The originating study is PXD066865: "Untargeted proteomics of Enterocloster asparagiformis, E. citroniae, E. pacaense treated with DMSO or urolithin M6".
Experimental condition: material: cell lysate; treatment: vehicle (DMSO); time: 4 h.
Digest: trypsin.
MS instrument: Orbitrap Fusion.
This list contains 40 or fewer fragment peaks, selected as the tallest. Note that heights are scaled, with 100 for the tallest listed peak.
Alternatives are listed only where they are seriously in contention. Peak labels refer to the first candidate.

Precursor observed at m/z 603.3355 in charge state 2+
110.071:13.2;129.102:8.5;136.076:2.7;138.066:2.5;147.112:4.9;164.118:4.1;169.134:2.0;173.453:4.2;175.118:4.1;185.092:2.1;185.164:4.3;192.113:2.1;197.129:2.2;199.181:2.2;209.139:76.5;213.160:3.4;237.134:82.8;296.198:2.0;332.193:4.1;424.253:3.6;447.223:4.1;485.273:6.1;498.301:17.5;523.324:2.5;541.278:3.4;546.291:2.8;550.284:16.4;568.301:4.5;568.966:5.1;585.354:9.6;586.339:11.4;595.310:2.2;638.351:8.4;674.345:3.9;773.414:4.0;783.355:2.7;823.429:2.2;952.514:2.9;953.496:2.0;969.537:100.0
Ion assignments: 969.537: y9; 237.134: b2; 209.139: a2; 110.071: Imm-H; 129.102: y1-H2O; 638.351: internal PVVQVD; 485.273: y9++; 147.112: y1; 332.193: y3; 447.223: y4; 773.414: y7; 674.345: y6; 424.253: internal PVVQ; 952.514: y9-NH3; 546.291: y5; 523.324: internal PVVQV; 197.129: internal VP; 296.198: internal VPV; 169.134: internal VP-CO
Proposed peptides:
  HVPVVQVDGQK | 99%
Modified residues: none; Chemical formula: C53H88N16O16; Calculated monoisotopic mass: 1204.6564 Da; Cleavages seen: 7 of 10; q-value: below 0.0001; From protein: Desulfoferrodoxin (ABID13_000734, A0A3E2VBE9); Residues: 45-55; Protein's organism: Enterocloster citroniae; Order not fixed by the main ion series: H1-V2, P3-V4, G9-Q10